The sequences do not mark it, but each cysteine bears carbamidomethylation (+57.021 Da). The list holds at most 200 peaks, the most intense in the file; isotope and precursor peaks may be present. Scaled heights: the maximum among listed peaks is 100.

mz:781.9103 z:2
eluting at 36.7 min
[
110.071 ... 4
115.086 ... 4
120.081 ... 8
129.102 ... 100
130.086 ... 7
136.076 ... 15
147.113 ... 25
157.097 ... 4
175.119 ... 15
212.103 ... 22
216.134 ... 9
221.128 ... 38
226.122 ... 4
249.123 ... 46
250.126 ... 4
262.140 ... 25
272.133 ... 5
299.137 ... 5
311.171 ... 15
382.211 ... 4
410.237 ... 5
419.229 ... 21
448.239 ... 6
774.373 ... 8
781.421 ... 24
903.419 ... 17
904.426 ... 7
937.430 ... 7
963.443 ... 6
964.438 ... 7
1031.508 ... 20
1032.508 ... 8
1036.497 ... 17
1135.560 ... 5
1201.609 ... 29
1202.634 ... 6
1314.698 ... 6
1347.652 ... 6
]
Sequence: TFIGIKEEEINNR 0.99
Theoretical neutral mass: 1561.8100 Da
Precursor error: -2.5 ppm
Share of listed intensity explained: 41%
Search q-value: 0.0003
Protein: Dihydroneopterin triphosphate 2'-epimerase (folX, P0AC21)
Protein's organism: Escherichia coli
Order not shown by the fragments: T1-F2, E8-N12
Peak assignments: 120.081 (Imm-F) | 175.119 (y1) | 221.128 (a2) | 249.123 (b2) | 250.126 (b2 13C) | 272.133 (y2-NH3) | 419.229 (b4) | 774.373 (y6) | 903.419 (y7) | 904.426 (y7 13C) | 1031.508 (y8) | 1032.508 (y8 13C) | 1201.609 (y10) | 1314.698 (y11)

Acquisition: This sample is of Escherichia coli origin. Conditions of this sample: run type: fraction series; material: cells; pool: peptides of all growth temperatures (37°C and 42°C); extract: high pH reversed-phase peptide fraction. Digestion was done with trypsin. The instrument used was Q Exactive.